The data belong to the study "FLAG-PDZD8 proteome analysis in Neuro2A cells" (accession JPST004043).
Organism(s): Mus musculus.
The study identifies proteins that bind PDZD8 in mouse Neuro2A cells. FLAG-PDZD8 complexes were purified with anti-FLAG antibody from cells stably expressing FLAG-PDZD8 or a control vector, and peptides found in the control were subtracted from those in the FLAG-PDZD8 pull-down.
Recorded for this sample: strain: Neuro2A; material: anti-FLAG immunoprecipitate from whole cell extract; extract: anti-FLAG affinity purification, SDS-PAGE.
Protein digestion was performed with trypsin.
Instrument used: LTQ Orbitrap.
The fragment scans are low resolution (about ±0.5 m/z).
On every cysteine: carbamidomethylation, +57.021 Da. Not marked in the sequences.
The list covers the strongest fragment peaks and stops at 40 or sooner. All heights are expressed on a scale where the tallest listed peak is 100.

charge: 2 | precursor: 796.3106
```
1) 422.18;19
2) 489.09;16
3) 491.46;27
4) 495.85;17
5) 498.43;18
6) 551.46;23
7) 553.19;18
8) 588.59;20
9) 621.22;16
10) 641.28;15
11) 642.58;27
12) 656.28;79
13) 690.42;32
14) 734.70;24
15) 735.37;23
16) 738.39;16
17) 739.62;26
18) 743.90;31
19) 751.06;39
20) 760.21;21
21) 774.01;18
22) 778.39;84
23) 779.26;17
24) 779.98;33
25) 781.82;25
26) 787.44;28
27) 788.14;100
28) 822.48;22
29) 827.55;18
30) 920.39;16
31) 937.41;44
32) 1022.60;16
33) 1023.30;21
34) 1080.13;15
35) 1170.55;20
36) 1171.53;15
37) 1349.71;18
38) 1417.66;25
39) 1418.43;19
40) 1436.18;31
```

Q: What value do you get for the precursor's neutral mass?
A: 1590.607 Da; that is (m/z − 1.00728) times 2.

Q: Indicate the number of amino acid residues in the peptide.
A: Its length is 13 residues.

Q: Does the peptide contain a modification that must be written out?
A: Nope.

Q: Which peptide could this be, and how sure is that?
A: RSCSNCGNSFCSR, confident

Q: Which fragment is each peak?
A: {"422.18": "y3", "491.46": "b4", "551.46": "y9^2 or y4-18", "656.28": "y5", "787.44": "precursor-18^2", "822.48": "b7", "827.55": "y7", "1023.30": "b9", "1170.55": "b10", "1171.53": "b10+i", "1417.66": "b12"}

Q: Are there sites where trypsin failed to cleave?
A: 1 missed, following R1.

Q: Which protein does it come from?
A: Protrudin (Zfyve27, Q3TXX3), residues 368 to 380.

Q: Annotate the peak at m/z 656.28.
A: The m/z 656.28 peak is y5, meaning the last 5 residues (SFCSR), charge 1+.

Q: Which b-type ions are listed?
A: b4, b7, b9, b10 and b12.